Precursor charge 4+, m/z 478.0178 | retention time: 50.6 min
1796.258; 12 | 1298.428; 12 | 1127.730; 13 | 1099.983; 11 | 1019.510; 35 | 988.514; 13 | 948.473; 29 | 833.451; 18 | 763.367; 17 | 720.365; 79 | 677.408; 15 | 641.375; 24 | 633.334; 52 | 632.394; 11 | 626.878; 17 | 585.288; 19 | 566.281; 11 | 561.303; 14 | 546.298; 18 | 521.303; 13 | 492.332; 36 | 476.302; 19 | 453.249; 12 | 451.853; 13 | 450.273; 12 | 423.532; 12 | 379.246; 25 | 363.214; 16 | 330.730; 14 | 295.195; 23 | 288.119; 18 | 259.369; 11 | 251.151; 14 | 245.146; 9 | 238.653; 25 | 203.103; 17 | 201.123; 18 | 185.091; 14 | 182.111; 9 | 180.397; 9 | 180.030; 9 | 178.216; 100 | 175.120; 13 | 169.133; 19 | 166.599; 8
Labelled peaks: 175.120 y1 +R; 546.298 y3 +K[GG]E; 633.334 y4 +S; 720.365 y5 +S; 833.451 y6 +L; 948.473 y7 +D; 1019.510 y8 +A; 379.246 b3 +KHL; 492.332 b4 +L; 295.195 b5 2+ +P; 288.119 internal-TAD; 585.288 internal-PVTTAD
Sequence: KHLLPVTTADLSSK[GG]ER
Reliability: 99%
Modifications: a diglycine remnant of ubiquitin on K14; Elemental formula: C82H141N25O27; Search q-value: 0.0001; Taxon: Homo sapiens

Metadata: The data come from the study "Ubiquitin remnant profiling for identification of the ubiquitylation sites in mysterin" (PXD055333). Sample source (organism): Homo sapiens. The sample: strain: HEK293T; material: cells; genotype: mysterin RZ finger mutant (H4509A) overexpression; extract: K-ε-GG ubiquitin remnant peptide enrichment. Peptides were produced with trypsin as the protease. Recorded with HCD fragmentation (instrument: Orbitrap Fusion Lumos).